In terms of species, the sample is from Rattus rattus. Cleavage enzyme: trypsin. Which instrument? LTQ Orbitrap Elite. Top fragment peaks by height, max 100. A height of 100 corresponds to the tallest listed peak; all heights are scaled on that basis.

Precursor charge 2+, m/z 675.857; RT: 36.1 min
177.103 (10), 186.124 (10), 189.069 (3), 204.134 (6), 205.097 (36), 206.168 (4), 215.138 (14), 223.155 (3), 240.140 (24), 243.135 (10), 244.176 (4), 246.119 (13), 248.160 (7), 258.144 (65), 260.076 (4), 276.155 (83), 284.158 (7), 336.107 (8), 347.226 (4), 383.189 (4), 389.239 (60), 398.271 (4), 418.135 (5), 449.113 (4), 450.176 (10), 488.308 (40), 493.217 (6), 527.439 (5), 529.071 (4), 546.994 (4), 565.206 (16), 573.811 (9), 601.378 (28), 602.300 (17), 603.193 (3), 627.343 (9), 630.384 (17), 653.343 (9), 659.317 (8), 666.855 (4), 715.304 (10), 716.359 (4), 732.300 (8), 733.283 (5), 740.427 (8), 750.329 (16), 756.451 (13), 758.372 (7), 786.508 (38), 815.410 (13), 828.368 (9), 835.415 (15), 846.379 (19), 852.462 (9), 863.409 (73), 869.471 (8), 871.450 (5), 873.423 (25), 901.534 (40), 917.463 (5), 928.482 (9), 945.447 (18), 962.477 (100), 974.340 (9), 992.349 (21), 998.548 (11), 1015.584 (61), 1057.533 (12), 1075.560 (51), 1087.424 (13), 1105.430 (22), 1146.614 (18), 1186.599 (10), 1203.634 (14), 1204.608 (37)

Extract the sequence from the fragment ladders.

The precursor ion (m/z 675.857, charge 2+) has a neutral mass of 1349.699 Da.

From the C-terminus, the y series, with water plus one proton (19.018) as its origin:
y2 276.155: +257.137 = perhaps E + K, or R + T (order unknown)
y3 389.239: +113.084 = L/I
y4 488.308: +99.069 = V
y? 786.508: +298.200 = an open gap
y? 901.534: +115.026 = D
y? 1015.584: +114.050 = N
y? 1146.614: +131.030 = M
y? 1203.634: +57.020 = G
Last y -> MH+ (whole peptide): 147.07 = F

b fragments, read from the N-terminus, starting with one proton (1.007):
b2 205.097: +204.090 = perhaps F + G (order unknown)
b4 450.176: +245.079 = perhaps M + N (order unknown)
b5 565.206: +115.030 = D
b6 750.329: +185.123 = K(+57.02)
b7 863.409: +113.080 = L/I
b8 962.477: +99.068 = V
b9 1075.560: +113.083 = L/I
b10 1204.608: +129.048 = E
What is left from the last b ion to MH+ less water: 128.09 = K

The matched sequence, FGMNDK(+57.02)IVIEK, has a theoretical mass of 1349.701 Da. The ladders do not distinguish L from I.

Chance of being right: 90%
Matched peaks: 962.477: b8; 276.155: y2; 863.409: b7; 258.144: y2-H2O; 1015.584: y8; 389.239: y3; 1075.560: b9; 488.308: y4; 901.534: y7; 786.508: y6; 1204.608: b10; 205.097: b2; 846.379: b7-NH3; 1146.614: y9; 945.447: b8-NH3; 565.206: b5; 750.329: b6; 835.415: a7; 1203.634: y10; 215.138: int(IE-CO); 998.548: y8-NH3; 1186.599: b10-H2O; 243.135: int(IE); 177.103: a2; 450.176: b4; 573.811: y9++; 666.855: precursor-H2O++; 189.069: int(GM)